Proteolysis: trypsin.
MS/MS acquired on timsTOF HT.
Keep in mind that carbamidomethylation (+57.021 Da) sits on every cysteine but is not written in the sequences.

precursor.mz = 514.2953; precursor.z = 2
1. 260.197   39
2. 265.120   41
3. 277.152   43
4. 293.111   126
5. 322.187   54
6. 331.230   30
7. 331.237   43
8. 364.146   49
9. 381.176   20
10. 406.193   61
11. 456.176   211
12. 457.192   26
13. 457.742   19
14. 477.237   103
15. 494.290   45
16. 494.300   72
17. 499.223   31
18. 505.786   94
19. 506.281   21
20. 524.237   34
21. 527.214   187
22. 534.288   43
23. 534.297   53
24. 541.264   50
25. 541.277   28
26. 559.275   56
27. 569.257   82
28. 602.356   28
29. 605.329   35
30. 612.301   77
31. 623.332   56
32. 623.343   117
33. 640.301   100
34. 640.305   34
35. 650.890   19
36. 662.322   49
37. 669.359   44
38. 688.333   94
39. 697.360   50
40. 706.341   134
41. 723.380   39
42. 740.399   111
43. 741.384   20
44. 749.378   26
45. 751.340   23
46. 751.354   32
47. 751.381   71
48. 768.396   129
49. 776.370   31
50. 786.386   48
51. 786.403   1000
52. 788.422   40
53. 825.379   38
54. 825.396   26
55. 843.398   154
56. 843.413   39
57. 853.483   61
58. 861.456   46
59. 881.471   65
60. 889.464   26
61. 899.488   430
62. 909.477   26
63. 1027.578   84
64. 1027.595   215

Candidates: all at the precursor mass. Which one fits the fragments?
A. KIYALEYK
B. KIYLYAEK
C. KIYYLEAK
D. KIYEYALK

D - KIYEYALK.

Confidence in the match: almost certain, 99%
Marked peaks:
260.20 y2+ +LK
331.24 y3+ +A
494.30 y4+ +Y
623.34 y5+ +E
786.40 y6+ +Y
899.49 y7+ +I
534.29 b4+
697.36 b5+ +Y
768.40 b6+ +A
881.47 b7+ +L
605.33 y5-H2O+
751.35 b6-NH3+
669.36 a5+
740.40 a6+
853.48 a7+
505.79 p-NH3++
1027.58 p+
456.18 int YEY
477.24 int EYAL
527.21 int YEYA